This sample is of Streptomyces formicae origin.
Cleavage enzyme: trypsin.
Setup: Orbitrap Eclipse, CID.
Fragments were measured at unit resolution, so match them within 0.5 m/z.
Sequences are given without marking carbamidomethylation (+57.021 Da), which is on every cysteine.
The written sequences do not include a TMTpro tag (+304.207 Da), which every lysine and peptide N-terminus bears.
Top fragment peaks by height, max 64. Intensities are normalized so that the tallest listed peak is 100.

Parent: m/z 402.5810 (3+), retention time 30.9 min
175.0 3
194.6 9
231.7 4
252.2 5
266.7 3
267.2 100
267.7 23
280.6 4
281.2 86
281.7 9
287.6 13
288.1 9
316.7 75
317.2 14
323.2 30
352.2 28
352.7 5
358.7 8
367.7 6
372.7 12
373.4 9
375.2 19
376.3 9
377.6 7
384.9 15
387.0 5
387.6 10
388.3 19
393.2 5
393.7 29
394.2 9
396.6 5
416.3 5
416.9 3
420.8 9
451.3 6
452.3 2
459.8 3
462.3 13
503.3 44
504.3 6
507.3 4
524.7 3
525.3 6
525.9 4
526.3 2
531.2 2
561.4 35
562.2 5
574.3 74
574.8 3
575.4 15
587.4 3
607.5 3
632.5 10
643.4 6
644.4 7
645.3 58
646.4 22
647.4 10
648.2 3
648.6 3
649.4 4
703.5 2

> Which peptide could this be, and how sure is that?
- RIAVSAER, 99%

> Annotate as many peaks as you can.
y1 175.0, y3 375.2, y4 462.3, y5 561.4, y5^2 281.2, y6 632.5, y6^2 316.7, b2 574.3, b2^2 288.1, b3 645.3, b4^2 372.7, y5 M+1 562.2, b3 M+1 646.4

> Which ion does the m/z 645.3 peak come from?
That peak, m/z 645.3, is b3: the first 3 residues (RIA), charge 1+.

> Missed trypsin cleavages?
Missed cleavage count: 1; located after R1.

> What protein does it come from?
NAD-dependent glyceraldehyde-3-phosphate dehydrogenase (KY5_7208, A0A291QL37), residues 74 to 81.

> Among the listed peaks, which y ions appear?
y1, y3, y4, y5 and y6.